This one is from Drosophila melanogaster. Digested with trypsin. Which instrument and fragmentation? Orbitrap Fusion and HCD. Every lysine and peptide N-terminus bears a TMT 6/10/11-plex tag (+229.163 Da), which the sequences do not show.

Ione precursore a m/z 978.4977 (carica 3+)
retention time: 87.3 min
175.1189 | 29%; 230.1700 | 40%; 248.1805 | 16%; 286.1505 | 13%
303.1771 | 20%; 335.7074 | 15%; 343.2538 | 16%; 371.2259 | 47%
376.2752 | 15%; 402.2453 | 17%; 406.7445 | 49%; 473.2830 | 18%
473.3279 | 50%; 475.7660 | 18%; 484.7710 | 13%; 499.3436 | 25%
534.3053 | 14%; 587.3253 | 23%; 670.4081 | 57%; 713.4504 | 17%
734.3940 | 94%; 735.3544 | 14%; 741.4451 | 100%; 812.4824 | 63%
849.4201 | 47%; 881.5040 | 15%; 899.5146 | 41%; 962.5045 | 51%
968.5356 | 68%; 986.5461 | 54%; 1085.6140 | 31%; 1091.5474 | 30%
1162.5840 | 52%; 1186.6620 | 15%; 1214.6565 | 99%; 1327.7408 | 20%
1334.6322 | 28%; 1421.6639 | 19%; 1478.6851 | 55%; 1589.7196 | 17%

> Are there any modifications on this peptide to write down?
None to report.

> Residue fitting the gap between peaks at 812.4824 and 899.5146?
With a residue mass of 87.0320, serine (S) matches the gap of 87.0322.

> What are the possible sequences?
IGVGGGAASSVEIQGSGDAELDFNAVQR 99%

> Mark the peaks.
175.1189 [y1], 230.1700 [tag ion], 286.1505 [y2-17], 303.1771 [y2], 343.2538 [b1], 402.2453 [y3], 473.2830 [y4], 499.3436 [b3], 587.3253 [y5], 670.4081 [b6], 713.4504 [a7], 734.3940 [y6], 741.4451 [b7], 812.4824 [b8], 849.4201 [y7], 881.5040 [b9-18], 899.5146 [b9], 962.5045 [y8], 968.5356 [b10-18], 986.5461 [b10], 1085.6140 [b11], 1091.5474 [y9], 1162.5840 [y10], 1186.6620 [a12], 1214.6565 [b12], 1327.7408 [b13], 1334.6322 [y12], 1421.6639 [y13], 1478.6851 [y14], 1589.7196 [y15-17]

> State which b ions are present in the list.
b1, b3, b6, b7, b8, b9, b10, b11, b12 and b13.

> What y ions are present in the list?
y1, y2, y3, y4, y5, y6, y7, y8, y9, y10, y12, y13 and y14.